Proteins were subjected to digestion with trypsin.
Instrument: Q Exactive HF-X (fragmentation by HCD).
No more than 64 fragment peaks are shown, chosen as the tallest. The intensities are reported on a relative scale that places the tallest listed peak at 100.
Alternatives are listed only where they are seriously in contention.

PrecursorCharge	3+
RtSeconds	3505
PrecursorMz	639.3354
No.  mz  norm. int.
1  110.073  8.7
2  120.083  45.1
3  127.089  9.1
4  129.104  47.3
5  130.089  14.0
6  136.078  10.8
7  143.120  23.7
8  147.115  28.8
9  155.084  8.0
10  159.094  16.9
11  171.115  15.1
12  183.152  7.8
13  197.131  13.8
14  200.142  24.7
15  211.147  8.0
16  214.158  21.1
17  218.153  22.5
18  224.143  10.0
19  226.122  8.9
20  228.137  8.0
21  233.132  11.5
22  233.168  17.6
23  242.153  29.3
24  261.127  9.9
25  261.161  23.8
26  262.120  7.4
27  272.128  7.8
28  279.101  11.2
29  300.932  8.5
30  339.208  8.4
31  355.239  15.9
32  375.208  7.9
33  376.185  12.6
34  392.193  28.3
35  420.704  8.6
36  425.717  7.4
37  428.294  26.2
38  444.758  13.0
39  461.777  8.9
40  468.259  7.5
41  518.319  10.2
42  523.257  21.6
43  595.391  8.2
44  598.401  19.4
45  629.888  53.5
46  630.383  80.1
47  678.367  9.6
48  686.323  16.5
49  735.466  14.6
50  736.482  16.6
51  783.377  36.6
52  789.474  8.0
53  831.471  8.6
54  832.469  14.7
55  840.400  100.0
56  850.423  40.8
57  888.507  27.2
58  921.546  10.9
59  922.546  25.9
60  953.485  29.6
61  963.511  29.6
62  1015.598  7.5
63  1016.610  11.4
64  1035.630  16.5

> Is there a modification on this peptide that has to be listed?
No, none.

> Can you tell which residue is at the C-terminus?
Lysine, i.e. K.

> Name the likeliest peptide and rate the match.
#1 IKESMFNIIGPYFDGGK	99%

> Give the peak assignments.
840.400: y8
129.104: y1-18
120.083: Imm-F
850.423: b7
783.377: y7
953.485: y9
963.511: b8
147.115: y1
392.193: y7(2+)
261.161: y3
523.257: y5
686.323: y6
130.089: y1-17
376.185: y4
136.078: Imm-Y
420.704: y8(2+)
375.208: internal FNI
425.717: b7(2+)

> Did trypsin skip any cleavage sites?
The count is 1, after K2.

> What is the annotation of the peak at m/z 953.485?
The ion y9 gives the peak at m/z 953.485; it corresponds to the last 9 residues (IGPYFDGGK), charge 1+.

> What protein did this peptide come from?
16S rRNA (Guanine(966)-N(2))-methyltransferase RsmD (rsmD, A0A1D2KPV4, Brochothrix thermosphacta), residues 28 to 44.